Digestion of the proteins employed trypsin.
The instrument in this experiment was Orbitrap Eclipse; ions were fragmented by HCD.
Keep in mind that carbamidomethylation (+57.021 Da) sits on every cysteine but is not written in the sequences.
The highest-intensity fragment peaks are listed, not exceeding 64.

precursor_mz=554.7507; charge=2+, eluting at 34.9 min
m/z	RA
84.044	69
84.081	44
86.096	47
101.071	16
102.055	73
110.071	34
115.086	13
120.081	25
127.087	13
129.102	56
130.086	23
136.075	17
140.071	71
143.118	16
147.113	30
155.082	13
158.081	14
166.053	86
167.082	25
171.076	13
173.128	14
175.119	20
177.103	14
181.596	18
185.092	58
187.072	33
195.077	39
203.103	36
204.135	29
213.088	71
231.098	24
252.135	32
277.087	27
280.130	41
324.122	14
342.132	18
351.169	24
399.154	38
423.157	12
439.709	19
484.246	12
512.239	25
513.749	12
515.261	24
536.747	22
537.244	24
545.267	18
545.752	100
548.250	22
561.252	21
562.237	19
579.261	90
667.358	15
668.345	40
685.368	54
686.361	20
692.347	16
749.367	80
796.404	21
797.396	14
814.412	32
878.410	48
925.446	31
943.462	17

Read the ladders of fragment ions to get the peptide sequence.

Precursor: m/z 554.7507; charge: 2+; neutral mass: 1107.487 Da.

With water plus a proton (19.018) as the starting point, the y ladder from the C-terminus reads:
y1 166.053: +147.035 = M(+15.99)
y3 423.157: +257.104 = perhaps A + W, or E + Q (order unknown)
y4 579.261: +156.104 = R
y5 692.347: +113.086 = L/I
y6 749.367: +57.020 = G
y7 878.410: +129.043 = E
MH+ minus the last y ion: 230.08 = perhaps E + T (order unknown)

Reading the b ions from the N-terminus, with a proton (1.007) as the start:
b2 231.098: +230.091 = perhaps E + T, or M + V (order unknown)
b? 814.412: +583.314 = a gap that this step does not resolve
b? 943.462: +129.050 = E
What remains between the final b ion and the whole peptide (MH+, less water)? 147.02 = M(+15.99)

The complement of y 423.157 lies 128.07 from b 814.412: Q

From these steps alone: [gap 230.091]EGLRQEM[Oxidation]. Read L as L or I.

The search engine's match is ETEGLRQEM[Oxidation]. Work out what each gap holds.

ET accounts for the 230.091 gap (calc. 230.090).
Total: 1107.487 Da calculated, 1107.487 Da from the precursor.

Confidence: confident
Peak assignments: 545.75 prec-H2O^2+, 579.26 y4, 166.05 y1, 749.37 y6, 102.06 a1, 213.09 b2-H2O, 84.04 imm(E-H2O), 685.37 y6-CH4SO, 878.41 y7, 86.10 imm(L/I), 668.35 b6-H2O, 399.15 b4-H2O, 203.10 a2, 187.07 internal EG, 814.41 b7, 925.45 b8-H2O, 277.09 y2-H2O, 512.24 b5-H2O, 515.26 y4-CH4SO, 231.10 b2, 796.40 b7-H2O, 561.25 y4-H2O, 562.24 y4-NH3, 439.71 y7^2+, 342.13 b3-H2O, 943.46 b8, 101.07 imm(Q), 692.35 y5, 423.16 y3